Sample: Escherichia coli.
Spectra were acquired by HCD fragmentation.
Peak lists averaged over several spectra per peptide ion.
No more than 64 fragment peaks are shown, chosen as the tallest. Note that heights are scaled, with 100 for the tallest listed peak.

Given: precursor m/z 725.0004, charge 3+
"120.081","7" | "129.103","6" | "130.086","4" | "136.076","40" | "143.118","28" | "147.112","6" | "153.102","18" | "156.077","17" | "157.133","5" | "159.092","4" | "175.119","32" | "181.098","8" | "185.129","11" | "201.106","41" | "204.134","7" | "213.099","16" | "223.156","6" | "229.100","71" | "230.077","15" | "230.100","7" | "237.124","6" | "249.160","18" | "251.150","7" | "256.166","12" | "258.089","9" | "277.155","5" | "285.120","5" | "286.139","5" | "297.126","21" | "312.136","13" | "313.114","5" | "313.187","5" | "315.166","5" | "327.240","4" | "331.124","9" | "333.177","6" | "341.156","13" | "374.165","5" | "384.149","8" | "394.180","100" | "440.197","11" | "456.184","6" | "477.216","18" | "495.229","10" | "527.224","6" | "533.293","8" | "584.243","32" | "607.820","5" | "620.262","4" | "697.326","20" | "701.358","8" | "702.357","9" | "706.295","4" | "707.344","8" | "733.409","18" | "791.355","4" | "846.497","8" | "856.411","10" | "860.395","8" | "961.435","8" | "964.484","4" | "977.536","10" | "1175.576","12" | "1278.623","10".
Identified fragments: imm Y = 136.076; y1+ = 156.077; a2+ = 157.133; b2+ = 185.129; y2+ = 213.099; b3+ = 256.166; int(AAVA) = 313.187; y4+ = 341.156; y5+ = 456.184; y6+ = 527.224; y7+ = 584.243; y8+ = 697.326; b9+ = 856.411; y9+ = 860.395; y10+ = 961.435
Candidate: IAAVAEDGEPC[Carbamidomethyl]VTYIGADGAGH, 0.99
Mods: carbamidomethylation on C11 | Taxon: Escherichia coli